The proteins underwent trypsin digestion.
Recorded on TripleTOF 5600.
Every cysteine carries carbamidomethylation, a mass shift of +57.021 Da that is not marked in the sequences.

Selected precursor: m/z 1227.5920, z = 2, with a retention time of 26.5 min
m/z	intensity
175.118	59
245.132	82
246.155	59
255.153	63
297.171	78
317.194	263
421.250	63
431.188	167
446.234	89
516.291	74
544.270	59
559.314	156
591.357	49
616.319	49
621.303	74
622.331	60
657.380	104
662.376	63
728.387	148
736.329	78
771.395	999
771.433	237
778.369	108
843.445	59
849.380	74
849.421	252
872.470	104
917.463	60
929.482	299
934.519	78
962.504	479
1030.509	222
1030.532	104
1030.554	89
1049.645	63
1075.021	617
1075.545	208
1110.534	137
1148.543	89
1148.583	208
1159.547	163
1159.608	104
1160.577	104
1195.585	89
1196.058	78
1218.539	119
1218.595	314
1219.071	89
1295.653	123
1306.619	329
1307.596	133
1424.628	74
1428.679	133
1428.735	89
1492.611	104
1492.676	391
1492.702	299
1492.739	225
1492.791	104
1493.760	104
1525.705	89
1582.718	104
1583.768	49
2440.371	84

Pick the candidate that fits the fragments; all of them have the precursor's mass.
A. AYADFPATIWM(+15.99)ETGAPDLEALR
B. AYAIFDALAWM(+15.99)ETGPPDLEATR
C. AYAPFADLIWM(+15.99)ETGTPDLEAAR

Pick C, AYAPFADLIWM(+15.99)ETGTPDLEAAR. Matching b and y ions: 4 for A, 3 for B and 21 for C.

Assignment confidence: 99%
Peak labels:
ion	m/z
y1	175.118
y2	246.155
y3	317.194
y4	446.234
y5	559.314
b6	621.303
b7	736.329
y7	771.395
b8	849.421
y9	929.482
b9	962.504
y10	1030.509
y19++	1075.021
y20++	1110.534
b10	1148.583
y11	1159.547
precursor-CH4SO++	1195.585
precursor-H2O++	1218.595
precursor-NH3++	1219.071
y12	1306.619
b12	1424.628
y13-CH4SO	1428.679
y13	1492.676
b13	1525.705
b14	1582.718